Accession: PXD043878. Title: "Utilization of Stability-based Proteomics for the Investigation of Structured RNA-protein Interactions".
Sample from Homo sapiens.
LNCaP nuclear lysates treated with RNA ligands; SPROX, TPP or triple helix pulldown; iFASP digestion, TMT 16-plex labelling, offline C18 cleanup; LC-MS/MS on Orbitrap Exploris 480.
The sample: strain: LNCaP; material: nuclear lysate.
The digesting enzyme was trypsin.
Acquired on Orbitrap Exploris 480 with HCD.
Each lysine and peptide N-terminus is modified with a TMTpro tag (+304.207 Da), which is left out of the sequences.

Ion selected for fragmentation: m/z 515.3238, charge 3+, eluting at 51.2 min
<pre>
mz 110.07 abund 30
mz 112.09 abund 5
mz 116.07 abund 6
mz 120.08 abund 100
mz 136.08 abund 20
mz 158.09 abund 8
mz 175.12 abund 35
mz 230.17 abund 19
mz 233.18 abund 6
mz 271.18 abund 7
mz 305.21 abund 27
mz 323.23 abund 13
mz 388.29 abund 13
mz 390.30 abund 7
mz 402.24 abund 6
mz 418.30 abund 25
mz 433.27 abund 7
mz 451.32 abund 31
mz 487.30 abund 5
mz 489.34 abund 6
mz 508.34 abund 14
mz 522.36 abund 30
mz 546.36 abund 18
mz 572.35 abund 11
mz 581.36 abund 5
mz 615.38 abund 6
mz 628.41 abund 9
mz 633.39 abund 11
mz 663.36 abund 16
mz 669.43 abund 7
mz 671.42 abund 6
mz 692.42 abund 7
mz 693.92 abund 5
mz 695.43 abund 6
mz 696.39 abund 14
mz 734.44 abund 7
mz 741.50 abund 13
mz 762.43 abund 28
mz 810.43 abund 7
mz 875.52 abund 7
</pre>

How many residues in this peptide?
10 residues in total.

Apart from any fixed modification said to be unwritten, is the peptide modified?
No, nothing to report.

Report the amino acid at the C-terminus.
Arginine, written R.

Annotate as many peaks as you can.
{"175.12": "y1", "628.41": "y5", "741.50": "y6", "418.30": "b1", "402.24": "b4²⁺", "572.35": "b7²⁺", "158.09": "y1-NH3", "271.18": "y2-NH3", "671.42": "b3-NH3", "390.30": "a1", "112.09": "immonium R-NH3", "305.21": "cleaved tag"}

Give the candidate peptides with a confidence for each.
LRNDLLNIIR (almost certain, 99%)

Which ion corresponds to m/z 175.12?
Ion: y1. m/z: 175.12. Corresponds to the last residue (R), charge 1+.

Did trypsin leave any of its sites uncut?
Missed cleavages: 1; C-terminal to R2.

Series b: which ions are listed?
b1, b4 and b7.